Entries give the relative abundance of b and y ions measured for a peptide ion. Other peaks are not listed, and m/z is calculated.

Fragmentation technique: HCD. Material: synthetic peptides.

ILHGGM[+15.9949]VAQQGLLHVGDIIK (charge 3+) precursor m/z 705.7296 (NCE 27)
147.113: 44 y1
187.144: 6 y3(2+)
227.175: 18 b2
260.197: 15 y2
364.234: 59 b3
373.281: 26 y3
391.232: 12 y7(2+)
398.213: 9 b8(2+)
421.256: 12 b4
447.774: 15 y8(2+)
462.242: 18 b9(2+)
478.277: 9 b5
526.271: 6 b10(2+)
545.329: 32 y5
554.782: 32 b11(2+)
611.324: 15 b12(2+)
625.313: 6 b6
644.398: 21 y6
696.404: 18 y13(2+)
724.381: 15 b7
736.396: 21 b14(2+)
781.457: 53 y7
785.930: 15 b15(2+)
795.418: 18 b8
847.967: 15 y16(2+)
871.954: 62 b17(2+)
876.477: 100 y17(2+)
894.541: 35 y8
923.477: 12 b9
928.496: 32 b18(2+)
945.007: 44 y18(2+)
985.038: 26 b19(2+)
1007.625: 9 y9
1064.646: 32 y10
1108.557: 15 b11
1192.705: 12 y11
1221.641: 9 b12
1334.725: 12 b13

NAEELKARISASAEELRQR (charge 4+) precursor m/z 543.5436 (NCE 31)
175.119: 5 y1
186.087: 15 b2
286.685: 18 y4(2+)
315.130: 5 b3
351.206: 5 y5(2+)
444.173: 2 b4
456.749: 1 b8(2+)
472.595: 2 y12(3+)
494.762: 2 y8(2+)
496.274: 16 y13(3+)
530.281: 4 y9(2+)
538.973: 14 y14(3+)
573.797: 4 y10(2+)
576.667: 24 y15(3+)
619.682: 47 y16(3+)
630.339: 3 y11(2+)
662.696: 100 y17(3+)
666.352: 3 b18(3+)
671.360: 1 b13(2+)
686.375: 30 y18(3+)
735.881: 2 b14(2+)

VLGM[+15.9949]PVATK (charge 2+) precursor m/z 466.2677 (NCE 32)
147.113: 5 y1
213.160: 28 b2
248.160: 8 y2
270.181: 18 b3
319.198: 19 y3
331.681: 4 y6(2+)
416.733: 10 y8(2+)
418.266: 2 y4
514.269: 2 b5
515.319: 82 y5
662.354: 8 y6
719.376: 100 y7
832.460: 25 y8

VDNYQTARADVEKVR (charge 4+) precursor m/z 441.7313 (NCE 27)
175.119: 6 y1
201.645: 2 y3(2+)
215.103: 21 b2
274.187: 4 y2
315.700: 12 y5(2+)
329.146: 3 b3
373.214: 1 y6(2+)
382.219: 4 y10(3+)
402.282: 9 y3
424.905: 5 y11(3+)
479.260: 29 y12(3+)
486.783: 6 y8(2+)
517.274: 37 y13(3+)
522.301: 22 y9(2+)
531.325: 11 y4
555.617: 74 y14(3+)
572.825: 93 y10(2+)
630.393: 6 y5
636.855: 100 y11(2+)
718.386: 53 y12(2+)
745.420: 2 y6
775.408: 1 y13(2+)
816.457: 2 y7

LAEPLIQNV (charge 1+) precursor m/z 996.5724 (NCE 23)
314.171: 3 b3
360.188: 12 y3
411.224: 3 b4
473.272: 9 y4
524.308: 20 b5
637.392: 74 b6
683.409: 100 y6
765.451: 41 b7
812.451: 15 y7
879.493: 22 b8

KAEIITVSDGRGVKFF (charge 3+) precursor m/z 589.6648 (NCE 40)
166.086: 100 y1
200.139: 33 b2
313.155: 53 y2
329.182: 47 b3
405.735: 17 y7(2+)
441.250: 13 y3
442.266: 53 b4
506.764: 3 y9(2+)
555.350: 23 b5
597.340: 3 y5
606.822: 3 y11(2+)
614.338: 7 b12(2+)
656.398: 13 b6
663.872: 7 b13(2+)
810.462: 57 y7
925.489: 13 y8
1012.521: 63 y9
1111.589: 30 y10
1170.648: 3 b11
1212.637: 47 y11
1325.721: 10 y12
1326.738: 10 b13